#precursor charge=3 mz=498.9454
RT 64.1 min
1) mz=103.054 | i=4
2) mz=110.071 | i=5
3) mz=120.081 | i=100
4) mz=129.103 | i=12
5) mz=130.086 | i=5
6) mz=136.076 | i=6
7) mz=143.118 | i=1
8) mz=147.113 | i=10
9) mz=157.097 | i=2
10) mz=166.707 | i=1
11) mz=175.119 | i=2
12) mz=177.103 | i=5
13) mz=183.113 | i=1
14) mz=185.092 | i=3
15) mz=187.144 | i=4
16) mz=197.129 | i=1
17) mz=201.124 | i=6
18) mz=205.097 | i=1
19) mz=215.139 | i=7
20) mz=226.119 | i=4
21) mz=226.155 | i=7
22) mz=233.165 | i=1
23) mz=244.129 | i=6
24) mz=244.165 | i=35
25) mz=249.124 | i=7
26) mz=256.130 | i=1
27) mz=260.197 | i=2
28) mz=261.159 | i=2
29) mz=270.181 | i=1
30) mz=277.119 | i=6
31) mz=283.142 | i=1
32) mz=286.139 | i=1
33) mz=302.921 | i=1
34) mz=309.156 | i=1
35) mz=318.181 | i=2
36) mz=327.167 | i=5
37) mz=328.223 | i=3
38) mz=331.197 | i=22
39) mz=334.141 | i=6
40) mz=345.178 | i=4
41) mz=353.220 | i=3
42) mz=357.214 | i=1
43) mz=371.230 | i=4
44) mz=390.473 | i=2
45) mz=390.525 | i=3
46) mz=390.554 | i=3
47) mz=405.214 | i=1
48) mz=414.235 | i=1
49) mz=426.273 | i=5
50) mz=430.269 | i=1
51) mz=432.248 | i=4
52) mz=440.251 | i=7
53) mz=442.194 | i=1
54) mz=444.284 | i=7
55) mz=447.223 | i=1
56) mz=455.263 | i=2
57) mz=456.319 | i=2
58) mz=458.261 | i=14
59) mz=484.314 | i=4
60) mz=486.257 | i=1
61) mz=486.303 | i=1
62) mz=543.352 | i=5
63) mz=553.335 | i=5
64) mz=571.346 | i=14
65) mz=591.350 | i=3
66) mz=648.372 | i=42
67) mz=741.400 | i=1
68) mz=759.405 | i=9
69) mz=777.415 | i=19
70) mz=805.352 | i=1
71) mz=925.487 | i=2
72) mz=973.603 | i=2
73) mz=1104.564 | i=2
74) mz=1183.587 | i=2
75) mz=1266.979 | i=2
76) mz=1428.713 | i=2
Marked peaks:
  120.081 immonium F
  129.103 y1-H2O
  130.086 y1-NH3
  147.113 y1
  157.097 y3-H2O^2
  177.103 int GF-CO
  183.113 int LS-H2O
  185.092 int SP
  187.144 int TL-CO
  197.129 int TL-H2O
  201.124 int LS
  205.097 int GF
  215.139 int TL
  226.119 b2-H2O
  226.155 y2-H2O
  233.165 int IF-CO
  244.129 b2
  244.165 y2
  249.124 int FE-CO
  261.159 int IF
  277.119 int FE
  318.181 int GFL
  327.167 b3-H2O
  328.223 int TLI
  331.197 y3
  334.141 int FEG
  345.178 b3
  405.214 int GFLS
  426.273 y4-H2O
  430.269 a4
  440.251 b4-H2O
  444.284 y4
  447.223 int IFEG
  456.319 int KTLI
  458.261 b4
  543.352 a5
  553.335 b5-H2O
  571.346 b5
  591.350 y5
  648.372 y6
  759.405 y7-H2O
  777.415 y7
Possible peptides:
- DKTLIFEGFLSPK: near certain, 99%
Mods: none
Theoretical neutral mass: 1493.8130 Da
Precursor error: +0.9 ppm
Intensity explained: 85%
Backbone bonds with an ion: 11 of 12
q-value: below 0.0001
Protein match: Ribosomal RNA small subunit methyltransferase I (rsmI, A0AAF1DBF5)
Location: 126-138
Order taken from the database: D1-K2

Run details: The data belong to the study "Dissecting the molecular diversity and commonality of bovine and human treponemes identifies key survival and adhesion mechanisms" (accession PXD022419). Experimental condition: organism: Treponema phagedenis; material: cell pellet. The sample was digested using trypsin. Instrument of acquisition: Q Exactive.